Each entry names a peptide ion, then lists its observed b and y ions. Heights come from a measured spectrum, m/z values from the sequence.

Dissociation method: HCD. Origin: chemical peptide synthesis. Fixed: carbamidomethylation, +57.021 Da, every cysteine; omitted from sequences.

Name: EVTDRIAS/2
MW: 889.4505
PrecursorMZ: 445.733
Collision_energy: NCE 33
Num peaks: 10
106.050 17 y1
177.087 9 y2
229.118 5 b2
446.272 16 y4
561.299 24 y5
601.294 5 b5
662.347 100 y6
714.378 1 b6
761.415 4 y7
785.415 1 b7

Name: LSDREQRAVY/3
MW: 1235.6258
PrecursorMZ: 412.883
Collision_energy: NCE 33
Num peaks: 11
182.081 6 y1
281.150 1 y2
443.230 3 b7^2
461.249 13 y7^2
472.251 1 b4
478.749 3 b8^2
518.762 11 y8^2
528.283 2 b9^2
562.278 100 y9^2
636.346 3 y5
765.389 3 y6

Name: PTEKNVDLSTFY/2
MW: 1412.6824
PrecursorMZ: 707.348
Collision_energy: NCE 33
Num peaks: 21
182.081 43 y1
199.108 11 b2
328.150 11 b3
329.150 100 y2
392.695 22 b7^2
430.197 5 y3
449.237 27 b8^2
456.245 16 b4
492.753 9 b9^2
517.229 3 y4
543.277 7 b10^2
543.777 3 y9^2
570.288 16 b5
608.298 3 y10^2
669.357 26 b6
784.384 41 b7
897.468 38 b8
984.500 18 b9
1085.547 23 b10
1086.547 8 y9
1215.589 3 y10

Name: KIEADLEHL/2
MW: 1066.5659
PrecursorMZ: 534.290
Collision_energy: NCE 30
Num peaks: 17
132.102 5 y1
242.186 18 b2
269.161 91 y2
371.229 9 b3
398.203 17 y3
442.266 3 b4
468.743 65 b8^2
470.243 2 y8^2
511.287 21 y4
557.293 11 b5
626.314 12 y5
670.377 6 b6
697.352 27 y6
799.420 44 b7
826.394 100 y7
936.479 5 b8
939.478 53 y8

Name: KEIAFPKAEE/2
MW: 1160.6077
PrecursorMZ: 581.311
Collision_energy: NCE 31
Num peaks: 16
148.060 8 y1
258.145 12 b2
371.229 17 b3
442.266 11 b4
443.263 5 b8^2
476.235 8 y4
507.785 11 b9^2
573.288 100 y5
589.334 33 b5
686.387 6 b6
720.356 30 y6
791.393 28 y7
814.482 5 b7
885.519 4 b8
904.477 33 y8
1033.520 21 y9

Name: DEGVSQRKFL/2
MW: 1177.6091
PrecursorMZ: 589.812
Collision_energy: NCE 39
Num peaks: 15
132.102 7 y1
245.077 100 b2
279.170 10 y2
302.098 88 b3
389.732 13 y6^2
401.167 5 b4
407.265 6 y3
467.777 9 y8^2
524.265 8 b9^2
563.366 9 y4
691.425 13 y5
778.457 98 y6
877.525 16 y7
900.453 7 b8
934.547 51 y8

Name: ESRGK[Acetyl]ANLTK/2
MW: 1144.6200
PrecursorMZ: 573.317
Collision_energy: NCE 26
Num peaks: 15
147.113 55 y1
248.160 53 y2
361.245 6 y3
393.199 7 b7^2
449.741 29 b8^2
475.287 6 y4
500.265 27 b9^2
508.796 100 y9^2
546.325 8 y5
600.310 6 b5
671.347 15 b6
773.452 6 y7
785.390 38 b7
898.474 67 b8
999.522 69 b9

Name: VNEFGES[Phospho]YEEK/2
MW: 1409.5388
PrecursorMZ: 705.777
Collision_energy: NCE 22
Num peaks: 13
147.113 10 y1
214.119 85 b2
276.155 15 y2
343.161 83 b3
490.230 14 b4
568.261 6 y4
599.221 11 y9^2
656.242 38 y10^2
735.260 20 y5
921.324 100 y7
1068.392 90 y8
1197.435 45 y9
1311.478 14 y10

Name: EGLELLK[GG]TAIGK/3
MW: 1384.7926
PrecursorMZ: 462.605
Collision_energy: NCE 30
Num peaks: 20
147.113 19 y1
187.071 5 b2
204.134 83 y2
245.155 3 y5^2
300.155 10 b3
317.218 50 y3
366.224 44 y6^2
388.255 38 y4
422.766 35 y7^2
429.198 6 b4
479.308 13 y8^2
489.303 100 y5
542.282 6 b5
543.830 2 y9^2
600.372 3 y10^2
655.366 4 b6
731.441 28 y6
844.525 10 y7
897.504 1 b7
957.609 2 y8

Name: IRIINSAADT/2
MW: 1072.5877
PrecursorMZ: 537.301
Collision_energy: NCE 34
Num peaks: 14
120.066 74 y1
235.092 63 y2
270.192 13 b2
305.705 7 b5^2
306.130 4 y3
349.221 22 b6^2
383.277 7 b3
384.740 5 b7^2
496.361 25 b4
610.404 37 b5
697.436 72 b6
768.473 100 b7
839.510 93 b8
954.537 64 b9